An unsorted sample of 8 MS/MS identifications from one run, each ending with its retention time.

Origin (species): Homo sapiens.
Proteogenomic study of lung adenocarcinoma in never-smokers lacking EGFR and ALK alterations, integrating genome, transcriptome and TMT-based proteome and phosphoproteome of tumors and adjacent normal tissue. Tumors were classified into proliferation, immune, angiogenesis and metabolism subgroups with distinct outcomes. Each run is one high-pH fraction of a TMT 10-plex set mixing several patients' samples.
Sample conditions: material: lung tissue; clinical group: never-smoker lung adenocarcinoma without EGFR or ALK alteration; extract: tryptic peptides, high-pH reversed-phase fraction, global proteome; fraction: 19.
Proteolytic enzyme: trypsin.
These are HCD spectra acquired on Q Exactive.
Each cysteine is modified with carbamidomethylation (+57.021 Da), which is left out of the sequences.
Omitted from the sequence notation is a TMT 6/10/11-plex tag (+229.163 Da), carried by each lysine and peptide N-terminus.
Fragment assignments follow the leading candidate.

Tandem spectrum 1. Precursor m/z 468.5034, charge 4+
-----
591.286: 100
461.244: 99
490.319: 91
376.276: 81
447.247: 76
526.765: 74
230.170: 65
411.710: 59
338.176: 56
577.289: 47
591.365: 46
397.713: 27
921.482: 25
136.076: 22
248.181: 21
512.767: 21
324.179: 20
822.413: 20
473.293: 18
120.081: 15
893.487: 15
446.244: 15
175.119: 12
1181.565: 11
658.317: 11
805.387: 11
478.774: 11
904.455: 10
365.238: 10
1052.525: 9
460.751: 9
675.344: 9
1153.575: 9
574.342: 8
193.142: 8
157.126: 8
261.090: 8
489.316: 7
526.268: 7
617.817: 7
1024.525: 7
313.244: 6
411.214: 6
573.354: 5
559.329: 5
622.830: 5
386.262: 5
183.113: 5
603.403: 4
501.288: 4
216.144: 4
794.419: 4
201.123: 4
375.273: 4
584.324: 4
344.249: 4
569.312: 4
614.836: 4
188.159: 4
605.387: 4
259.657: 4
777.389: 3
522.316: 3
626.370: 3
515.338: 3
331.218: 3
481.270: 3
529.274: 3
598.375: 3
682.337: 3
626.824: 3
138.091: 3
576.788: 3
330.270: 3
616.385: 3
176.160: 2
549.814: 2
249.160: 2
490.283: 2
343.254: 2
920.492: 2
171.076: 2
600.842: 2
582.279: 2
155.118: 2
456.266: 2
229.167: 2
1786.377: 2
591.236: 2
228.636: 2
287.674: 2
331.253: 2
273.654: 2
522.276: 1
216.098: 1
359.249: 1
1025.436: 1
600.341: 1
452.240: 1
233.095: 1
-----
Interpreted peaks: 376.276 is y1, 490.319 is y2, 591.365 is y3, 273.654 is b2^2, 675.344 is b3, 338.176 is b3^2, 822.413 is b4, 411.710 is b4^2, 921.482 is b5, 461.244 is b5^2, 1052.525 is b6, 526.765 is b6^2, 1181.565 is b7, 591.286 is b7^2, 359.249 is y1-17, 473.293 is y2-17, 573.354 is y3-18, 574.342 is y3-17, 287.674 is y3-17^2, 529.274 is b2-17, 658.317 is b3-17, 805.387 is b4-17, 904.455 is b5-17, 452.240 is b5-18^2, 582.279 is b7-18^2, 682.337 is b9-18^2, 794.419 is a4, 893.487 is a5, 1024.525 is a6, 1153.575 is a7, 183.113 is int(VT-18), 201.123 is int(VT), 216.098 is int(TN), 233.095 is int(ME-28), 261.090 is int(ME), 120.081 is imm. F, 230.170 is tag ion
Proposed peptide: RCEFVMEVTNK [0.99]
RT: 127.3 min

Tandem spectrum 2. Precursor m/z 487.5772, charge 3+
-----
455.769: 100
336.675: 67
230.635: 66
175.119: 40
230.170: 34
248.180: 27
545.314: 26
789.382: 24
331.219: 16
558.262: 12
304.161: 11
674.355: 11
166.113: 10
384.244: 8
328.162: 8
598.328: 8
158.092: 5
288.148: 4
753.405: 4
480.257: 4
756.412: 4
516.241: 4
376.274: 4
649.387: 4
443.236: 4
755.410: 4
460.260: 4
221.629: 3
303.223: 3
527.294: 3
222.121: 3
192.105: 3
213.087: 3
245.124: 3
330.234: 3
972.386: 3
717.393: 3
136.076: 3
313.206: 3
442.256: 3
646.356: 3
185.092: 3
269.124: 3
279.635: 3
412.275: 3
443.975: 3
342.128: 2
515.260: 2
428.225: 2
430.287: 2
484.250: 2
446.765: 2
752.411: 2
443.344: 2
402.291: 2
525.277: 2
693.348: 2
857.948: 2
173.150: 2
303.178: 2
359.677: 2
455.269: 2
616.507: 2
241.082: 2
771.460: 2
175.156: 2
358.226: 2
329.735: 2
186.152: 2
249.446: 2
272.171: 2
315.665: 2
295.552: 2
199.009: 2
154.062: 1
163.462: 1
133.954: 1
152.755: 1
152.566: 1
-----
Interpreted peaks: 175.119 is y1, 166.113 is y2^2, 460.260 is y3, 230.635 is y3^2, 288.148 is y4^2, 336.675 is y5^2, 331.219 is b1, 430.287 is b2, 545.314 is b3, 674.355 is b4, 789.382 is b5, 158.092 is y1-17, 313.206 is y2-18, 442.256 is y3-18, 443.236 is y3-17, 221.629 is y3-18^2, 222.121 is y3-17^2, 558.262 is y4-17, 279.635 is y4-17^2, 328.162 is y5-17^2, 412.275 is b2-18, 303.223 is a1, 402.291 is a2, 646.356 is a4, 185.092 is int(DP-28), 213.087 is int(DP), 342.128 is int(EDP), 230.170 is tag ion
Proposed peptide: TVDEDPDERR [0.99]
RT: 73.0 min

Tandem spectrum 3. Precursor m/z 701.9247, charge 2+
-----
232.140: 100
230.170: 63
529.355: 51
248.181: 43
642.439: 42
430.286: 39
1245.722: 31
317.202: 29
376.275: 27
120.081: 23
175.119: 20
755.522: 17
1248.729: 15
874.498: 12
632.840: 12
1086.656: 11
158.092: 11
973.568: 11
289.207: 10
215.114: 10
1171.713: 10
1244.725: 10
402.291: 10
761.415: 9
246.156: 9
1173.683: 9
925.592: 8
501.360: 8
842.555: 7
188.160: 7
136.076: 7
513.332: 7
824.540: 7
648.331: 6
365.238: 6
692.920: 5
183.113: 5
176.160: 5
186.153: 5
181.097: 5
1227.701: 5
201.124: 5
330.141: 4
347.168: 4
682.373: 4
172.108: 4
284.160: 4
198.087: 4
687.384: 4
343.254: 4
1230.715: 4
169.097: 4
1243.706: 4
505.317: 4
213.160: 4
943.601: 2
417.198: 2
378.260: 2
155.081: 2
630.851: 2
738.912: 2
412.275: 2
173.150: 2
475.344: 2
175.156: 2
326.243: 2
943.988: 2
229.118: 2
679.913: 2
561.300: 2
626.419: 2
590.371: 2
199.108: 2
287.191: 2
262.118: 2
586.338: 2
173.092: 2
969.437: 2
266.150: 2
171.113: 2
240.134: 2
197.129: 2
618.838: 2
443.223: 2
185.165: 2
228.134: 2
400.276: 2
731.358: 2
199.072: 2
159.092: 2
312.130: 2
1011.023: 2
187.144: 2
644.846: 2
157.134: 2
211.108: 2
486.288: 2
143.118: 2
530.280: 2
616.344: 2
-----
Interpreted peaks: 175.119 is y1, 232.140 is y2, 347.168 is y3, 561.300 is y5, 648.331 is y6, 761.415 is y7, 874.498 is y8, 973.568 is y9, 1086.656 is y10, 317.202 is b1, 430.286 is b2, 529.355 is b3, 642.439 is b4, 755.522 is b5, 842.555 is b6, 943.601 is b7, 1171.713 is b9, 158.092 is y1-17, 215.114 is y2-17, 330.141 is y3-17, 443.223 is y4-17, 412.275 is b2-18, 824.540 is b6-18, 925.592 is b7-18, 289.207 is a1, 402.291 is a2, 501.360 is a3, 692.920 is p-18^2, 183.113 is int(IS-18), 185.165 is int(LV-28), 201.124 is int(IS), 213.160 is int(LV), 229.118 is int(LD), 326.243 is int(LVI), 417.198 is int(STLD), 230.170 is tag ion
Proposed peptide: SLVIISTLDGR [0.99]
RT: 160.3 min

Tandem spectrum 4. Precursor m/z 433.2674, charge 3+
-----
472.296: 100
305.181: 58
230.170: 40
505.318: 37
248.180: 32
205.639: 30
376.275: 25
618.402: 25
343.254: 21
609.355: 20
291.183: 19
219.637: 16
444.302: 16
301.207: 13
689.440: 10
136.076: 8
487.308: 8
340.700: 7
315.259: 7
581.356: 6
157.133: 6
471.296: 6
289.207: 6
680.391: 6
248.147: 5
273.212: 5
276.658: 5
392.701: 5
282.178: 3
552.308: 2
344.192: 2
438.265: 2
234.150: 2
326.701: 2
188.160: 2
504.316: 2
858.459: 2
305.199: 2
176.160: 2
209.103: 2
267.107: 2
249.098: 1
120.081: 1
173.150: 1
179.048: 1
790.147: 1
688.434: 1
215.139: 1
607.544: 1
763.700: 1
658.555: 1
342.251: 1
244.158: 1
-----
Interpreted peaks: 376.275 is y1, 505.318 is y2, 618.402 is y3, 689.440 is y4, 343.254 is b1, 472.296 is b2, 609.355 is b3, 305.181 is b3^2, 680.391 is b4, 340.700 is b4^2, 487.308 is y2-18, 244.158 is y2-18^2, 315.259 is a1, 444.302 is a2, 581.356 is a3, 209.103 is int(HA), 249.098 is int(EH-18), 267.107 is int(EH), 230.170 is tag ion
Proposed peptide: LEHALEK [0.99]
RT: 109.6 min

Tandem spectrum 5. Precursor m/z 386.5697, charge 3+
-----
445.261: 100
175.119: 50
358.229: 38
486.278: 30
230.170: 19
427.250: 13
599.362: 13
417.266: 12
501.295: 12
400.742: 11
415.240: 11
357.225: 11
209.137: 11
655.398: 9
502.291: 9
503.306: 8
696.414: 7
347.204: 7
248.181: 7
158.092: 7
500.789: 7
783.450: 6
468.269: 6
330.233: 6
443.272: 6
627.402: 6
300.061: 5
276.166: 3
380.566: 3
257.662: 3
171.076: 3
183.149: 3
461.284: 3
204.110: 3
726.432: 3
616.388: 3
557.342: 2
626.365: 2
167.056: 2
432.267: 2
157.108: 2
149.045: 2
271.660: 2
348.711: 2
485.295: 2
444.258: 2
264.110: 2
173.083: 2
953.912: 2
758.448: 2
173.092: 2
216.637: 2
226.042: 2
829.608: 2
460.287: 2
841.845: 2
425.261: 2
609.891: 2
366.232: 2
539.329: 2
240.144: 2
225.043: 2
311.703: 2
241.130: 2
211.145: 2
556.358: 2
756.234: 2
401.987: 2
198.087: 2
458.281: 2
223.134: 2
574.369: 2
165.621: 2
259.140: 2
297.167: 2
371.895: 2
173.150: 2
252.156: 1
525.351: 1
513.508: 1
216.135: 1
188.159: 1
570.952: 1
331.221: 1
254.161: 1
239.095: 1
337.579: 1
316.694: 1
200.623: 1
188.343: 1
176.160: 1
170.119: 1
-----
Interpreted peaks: 175.119 is y1, 331.221 is y2, 432.267 is y3, 216.637 is y3^2, 503.306 is y4, 252.156 is y4^2, 616.388 is y5, 357.225 is y6^2, 400.742 is y7^2, 358.229 is b1, 445.261 is b2, 655.398 is b4, 726.432 is b5, 157.108 is y1-18, 158.092 is y1-17, 415.240 is y3-17, 485.295 is y4-18, 486.278 is y4-17, 599.362 is y5-17, 696.414 is y6-17, 348.711 is y6-17^2, 783.450 is y7-17, 427.250 is b2-18, 330.233 is a1, 417.266 is a2, 627.402 is a4, 380.566 is p-18^3, 173.092 is int(AT), 183.149 is int(PL-28), 211.145 is int(PL), 539.329 is int(PLATR), 230.170 is tag ion
Proposed peptide: QSPLATRR [0.99]
RT: 70.7 min

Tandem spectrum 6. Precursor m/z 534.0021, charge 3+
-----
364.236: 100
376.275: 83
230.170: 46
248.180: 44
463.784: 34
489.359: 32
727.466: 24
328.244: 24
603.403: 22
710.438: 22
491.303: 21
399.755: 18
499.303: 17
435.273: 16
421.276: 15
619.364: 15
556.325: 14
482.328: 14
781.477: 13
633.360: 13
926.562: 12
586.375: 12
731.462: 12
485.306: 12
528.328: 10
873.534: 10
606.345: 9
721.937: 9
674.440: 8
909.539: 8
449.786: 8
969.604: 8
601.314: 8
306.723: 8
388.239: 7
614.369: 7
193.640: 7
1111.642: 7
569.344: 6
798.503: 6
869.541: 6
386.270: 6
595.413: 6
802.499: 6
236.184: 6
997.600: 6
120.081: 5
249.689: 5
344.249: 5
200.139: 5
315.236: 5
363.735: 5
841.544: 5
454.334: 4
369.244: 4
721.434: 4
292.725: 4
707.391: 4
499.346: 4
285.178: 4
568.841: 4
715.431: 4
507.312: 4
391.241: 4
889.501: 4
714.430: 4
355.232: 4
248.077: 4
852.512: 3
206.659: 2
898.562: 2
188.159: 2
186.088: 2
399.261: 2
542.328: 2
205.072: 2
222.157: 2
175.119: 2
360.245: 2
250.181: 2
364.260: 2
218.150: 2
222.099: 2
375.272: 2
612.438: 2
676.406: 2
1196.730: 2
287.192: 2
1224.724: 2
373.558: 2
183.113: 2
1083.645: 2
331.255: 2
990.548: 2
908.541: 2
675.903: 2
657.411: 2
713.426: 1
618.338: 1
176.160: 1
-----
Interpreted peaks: 376.275 is y1, 489.359 is y2, 603.403 is y3, 674.440 is y4, 731.462 is y5, 802.499 is y6, 873.534 is y7, 386.270 is b1, 193.640 is b1^2, 250.181 is b2^2, 612.438 is b3, 306.723 is b3^2, 727.466 is b4, 364.236 is b4^2, 798.503 is b5, 399.755 is b5^2, 869.541 is b6, 435.273 is b6^2, 926.562 is b7, 463.784 is b7^2, 997.600 is b8, 499.303 is b8^2, 1111.642 is b9, 556.325 is b9^2, 1224.724 is b10, 586.375 is y3-17, 657.411 is y4-17, 714.430 is y5-17, 1083.645 is y9-18, 1196.730 is y10-18, 482.328 is b2-17, 595.413 is b3-17, 710.438 is b4-17, 355.232 is b4-18^2, 781.477 is b5-17, 391.241 is b5-17^2, 852.512 is b6-17, 909.539 is b7-17, 841.544 is a6, 898.562 is a7, 969.604 is a8, 528.328 is p-17^3, 186.088 is int(AN), 230.170 is tag ion
Proposed peptide: RILDAAGANLK [0.99]
RT: 125.3 min

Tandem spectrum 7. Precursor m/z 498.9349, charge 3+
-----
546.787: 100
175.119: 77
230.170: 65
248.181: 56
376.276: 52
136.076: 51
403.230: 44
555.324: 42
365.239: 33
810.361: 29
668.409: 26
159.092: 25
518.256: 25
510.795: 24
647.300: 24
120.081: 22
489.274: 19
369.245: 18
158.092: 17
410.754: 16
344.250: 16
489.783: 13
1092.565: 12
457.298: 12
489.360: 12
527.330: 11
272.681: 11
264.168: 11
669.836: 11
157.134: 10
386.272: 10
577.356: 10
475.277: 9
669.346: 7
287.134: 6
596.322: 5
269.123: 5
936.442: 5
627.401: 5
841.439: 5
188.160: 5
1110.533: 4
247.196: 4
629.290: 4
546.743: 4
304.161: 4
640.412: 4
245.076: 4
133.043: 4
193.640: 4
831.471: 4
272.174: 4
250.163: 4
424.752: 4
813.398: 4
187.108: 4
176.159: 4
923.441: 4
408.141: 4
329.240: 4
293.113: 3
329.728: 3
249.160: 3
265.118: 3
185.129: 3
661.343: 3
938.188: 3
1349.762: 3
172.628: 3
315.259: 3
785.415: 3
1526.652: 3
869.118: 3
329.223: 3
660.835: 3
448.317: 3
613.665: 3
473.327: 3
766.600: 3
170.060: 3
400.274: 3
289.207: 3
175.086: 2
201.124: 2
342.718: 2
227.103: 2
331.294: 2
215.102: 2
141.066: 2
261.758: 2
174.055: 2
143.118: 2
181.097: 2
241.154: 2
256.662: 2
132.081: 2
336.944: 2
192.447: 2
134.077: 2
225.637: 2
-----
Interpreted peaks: 175.119 is y1, 304.161 is y2, 403.230 is y3, 518.256 is y4, 647.300 is y5, 810.361 is y6, 923.441 is y7, 386.272 is b1, 193.640 is b1^2, 424.752 is b4^2, 489.274 is b5^2, 1092.565 is b6, 546.787 is b6^2, 596.322 is b7^2, 660.835 is b8^2, 158.092 is y1-17, 287.134 is y2-17, 629.290 is y5-18, 555.324 is b2-17, 668.409 is b3-17, 831.471 is b4-17, 187.108 is int(DV-28), 215.102 is int(DV), 245.076 is int(ED), 265.118 is int(YE-28), 293.113 is int(YE), 408.141 is int(YED), 136.076 is imm. Y, 159.092 is imm. W, 230.170 is tag ion, 661.343 is b8^2 iso1
Proposed peptide: RWIYEDVER [0.99]
RT: 124.1 min

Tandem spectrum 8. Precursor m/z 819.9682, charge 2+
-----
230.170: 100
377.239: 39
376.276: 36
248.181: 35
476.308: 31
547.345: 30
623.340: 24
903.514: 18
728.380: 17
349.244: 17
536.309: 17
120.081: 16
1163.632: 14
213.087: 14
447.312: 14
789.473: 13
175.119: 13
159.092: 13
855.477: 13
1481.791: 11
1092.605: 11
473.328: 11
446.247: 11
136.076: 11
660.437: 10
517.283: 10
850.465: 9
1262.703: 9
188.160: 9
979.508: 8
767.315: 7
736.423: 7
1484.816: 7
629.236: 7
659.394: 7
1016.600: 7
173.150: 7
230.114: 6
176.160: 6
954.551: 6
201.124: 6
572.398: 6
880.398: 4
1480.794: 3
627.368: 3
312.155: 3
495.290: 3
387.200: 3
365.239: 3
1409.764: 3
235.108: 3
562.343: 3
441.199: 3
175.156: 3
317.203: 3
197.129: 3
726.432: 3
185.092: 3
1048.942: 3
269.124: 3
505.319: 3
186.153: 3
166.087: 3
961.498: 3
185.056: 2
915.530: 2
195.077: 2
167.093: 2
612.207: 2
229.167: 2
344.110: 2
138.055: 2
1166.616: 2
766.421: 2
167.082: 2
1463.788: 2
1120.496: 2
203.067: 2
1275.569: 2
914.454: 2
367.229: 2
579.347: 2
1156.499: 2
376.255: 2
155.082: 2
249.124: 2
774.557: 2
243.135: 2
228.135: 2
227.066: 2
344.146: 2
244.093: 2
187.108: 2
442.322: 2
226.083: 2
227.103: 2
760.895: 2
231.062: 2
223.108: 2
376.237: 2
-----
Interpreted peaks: 376.276 is y1, 536.309 is y2, 623.340 is y3, 736.423 is y4, 850.465 is y5, 979.508 is y6, 1163.632 is y8, 1262.703 is y9, 377.239 is b1, 476.308 is b2, 547.345 is b3, 789.473 is b5, 903.514 is b6, 1016.600 is b7, 961.498 is y6-18, 349.244 is a1, 120.081 is imm. F, 230.170 is tag ion
Proposed peptide: FVALENISCK [0.99]
RT: 156.8 min